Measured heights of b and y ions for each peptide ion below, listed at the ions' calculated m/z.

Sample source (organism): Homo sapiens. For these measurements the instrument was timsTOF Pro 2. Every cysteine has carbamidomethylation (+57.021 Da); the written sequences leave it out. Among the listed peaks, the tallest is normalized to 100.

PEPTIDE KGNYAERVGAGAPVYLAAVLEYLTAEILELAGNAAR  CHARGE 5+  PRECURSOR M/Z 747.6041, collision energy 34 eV
317.193 (10) = y_3, 431.236 (41) = y_4, 457.756 (61) = y_9 2+, 488.254 (46) = b_9 2+, 488.258 (85) = y_5, 559.295 (81) = y_6
672.379 (56) = y_7, 801.421 (37) = y_8, 914.505 (100) = y_9, 1027.589 (31) = y_10, 1156.632 (23) = y_11

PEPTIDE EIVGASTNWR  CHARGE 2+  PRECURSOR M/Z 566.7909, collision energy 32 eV
243.134 (50) = b_2, 361.198 (45) = y_2, 470.261 (24) = b_5, 475.241 (21) = y_3, 557.293 (42) = b_6, 576.289 (33) = y_4
663.321 (100) = y_5, 734.358 (19) = y_6, 791.379 (48) = y_7, 890.448 (40) = y_8, 958.463 (25) = b_9

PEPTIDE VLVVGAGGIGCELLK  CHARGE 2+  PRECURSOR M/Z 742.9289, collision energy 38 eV
213.160 (99) = b_2, 260.197 (100) = y_2, 312.228 (86) = b_3, 373.281 (67) = y_3, 411.297 (52) = b_4, 468.318 (75) = b_5
502.324 (85) = y_4, 539.355 (59) = b_6, 596.377 (81) = b_7, 653.398 (6) = b_8, 719.376 (48) = y_6, 766.482 (17) = b_9
832.460 (49) = y_7, 889.481 (35) = y_8, 946.503 (73) = y_9, 983.534 (30) = b_11, 1017.540 (91) = y_10, 1074.561 (71) = y_11
1173.630 (77) = y_12, 1272.698 (17) = y_13

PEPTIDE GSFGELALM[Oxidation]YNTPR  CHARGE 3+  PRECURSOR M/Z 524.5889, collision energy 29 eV
272.172 (64) = y_2, 349.151 (64) = b_4, 373.219 (49) = y_3, 487.262 (52) = y_4, 650.326 (100) = y_5, 662.314 (47) = b_7
775.398 (77) = b_8, 797.361 (66) = y_6, 910.445 (54) = y_7, 922.434 (58) = b_9, 981.482 (47) = y_8, 1280.630 (32) = y_11

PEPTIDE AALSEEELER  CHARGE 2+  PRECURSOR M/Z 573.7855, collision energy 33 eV
256.166 (28) = b_3, 343.198 (39) = b_4, 417.246 (32) = y_3, 546.288 (9) = y_4, 675.331 (90) = y_5, 730.325 (25) = b_7
804.373 (32) = y_6, 891.405 (100) = y_7, 1004.490 (32) = y_8

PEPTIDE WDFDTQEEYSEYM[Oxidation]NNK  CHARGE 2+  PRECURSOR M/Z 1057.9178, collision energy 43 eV
375.199 (58) = y_3, 449.182 (56) = b_3, 522.234 (88) = y_4, 665.257 (73) = b_5, 685.297 (76) = y_5, 793.315 (74) = b_6
814.340 (100) = y_6, 901.372 (68) = y_7, 922.358 (92) = b_7, 1064.435 (67) = y_8, 1193.478 (54) = y_9, 1214.464 (74) = b_9

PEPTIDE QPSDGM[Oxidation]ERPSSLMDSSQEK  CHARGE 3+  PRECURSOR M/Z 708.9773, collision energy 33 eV
412.676 (71) = y_7 2+, 578.278 (77) = y_5, 604.777 (5) = y_11 2+, 632.234 (48) = b_6, 682.827 (48) = y_12 2+, 693.305 (100) = y_6
747.349 (40) = y_13 2+, 824.345 (45) = y_7, 849.377 (78) = y_15 2+, 906.891 (12) = y_16 2+, 950.407 (53) = y_17 2+, 1024.462 (71) = y_9

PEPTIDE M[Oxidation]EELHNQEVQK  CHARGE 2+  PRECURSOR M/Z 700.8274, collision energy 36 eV
406.128 (77) = b_3, 631.341 (78) = y_5, 656.271 (49) = b_5, 882.443 (83) = y_7, 898.372 (71) = b_7, 1124.569 (100) = y_9
1126.483 (80) = b_9

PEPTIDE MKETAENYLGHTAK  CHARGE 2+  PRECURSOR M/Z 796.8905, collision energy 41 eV
319.198 (78) = y_3, 456.257 (82) = y_4, 490.233 (100) = b_4, 561.270 (71) = b_5, 789.425 (79) = y_7, 903.468 (81) = y_8
1080.503 (76) = b_9, 1103.548 (97) = y_10

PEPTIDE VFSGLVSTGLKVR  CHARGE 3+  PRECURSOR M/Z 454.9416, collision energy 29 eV
380.737 (47) = y_7 2+, 402.282 (12) = y_3, 430.272 (37) = y_8 2+, 515.366 (11) = y_4, 558.840 (29) = y_11 2+, 572.388 (23) = y_5
632.375 (35) = y_12 2+, 673.436 (41) = y_6, 760.468 (100) = y_7, 859.536 (35) = y_8, 972.620 (14) = y_9, 1029.641 (19) = y_10

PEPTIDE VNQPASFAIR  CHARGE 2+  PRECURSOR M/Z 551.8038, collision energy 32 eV
214.119 (40) = b_2, 288.203 (16) = y_2, 342.177 (31) = b_3, 359.240 (27) = y_3, 506.309 (29) = y_4, 593.341 (32) = y_5
597.299 (35) = b_6, 664.378 (50) = y_6, 761.430 (100) = y_7, 889.489 (37) = y_8, 928.489 (9) = b_9, 1003.532 (11) = y_9